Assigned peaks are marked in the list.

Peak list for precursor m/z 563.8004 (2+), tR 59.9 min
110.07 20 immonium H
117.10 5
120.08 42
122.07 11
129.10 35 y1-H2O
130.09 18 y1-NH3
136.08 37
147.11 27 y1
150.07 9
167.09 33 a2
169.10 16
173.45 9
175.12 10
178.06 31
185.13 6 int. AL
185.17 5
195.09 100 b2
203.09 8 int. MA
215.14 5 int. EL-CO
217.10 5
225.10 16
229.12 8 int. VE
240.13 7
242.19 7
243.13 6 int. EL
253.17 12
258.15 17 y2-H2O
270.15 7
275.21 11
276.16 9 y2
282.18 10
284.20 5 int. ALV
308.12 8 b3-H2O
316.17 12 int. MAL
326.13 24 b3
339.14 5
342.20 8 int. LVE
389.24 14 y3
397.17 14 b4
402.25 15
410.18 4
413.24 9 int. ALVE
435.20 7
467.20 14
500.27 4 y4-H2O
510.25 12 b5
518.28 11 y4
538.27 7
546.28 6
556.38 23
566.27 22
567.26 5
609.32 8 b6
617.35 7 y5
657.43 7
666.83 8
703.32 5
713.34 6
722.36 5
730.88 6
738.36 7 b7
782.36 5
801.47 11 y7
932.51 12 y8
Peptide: GHMALVELEK, probability 99%
Mods: none; Elemental formula: C49H83N13O15S; Share of listed intensity explained: 54%; Backbone bonds with an ion: 8 of 9; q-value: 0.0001; Source protein: NAD-dependent protein deacetylase (cobB, Q8REC3); Residues: 90-99; Precursor neutral mass: 1125.586 Da

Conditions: Species of origin: Fusobacterium nucleatum subsp. nucleatum ATCC 23726. Proteins were digested with trypsin. Instrument: Orbitrap Fusion; fragmentation: HCD.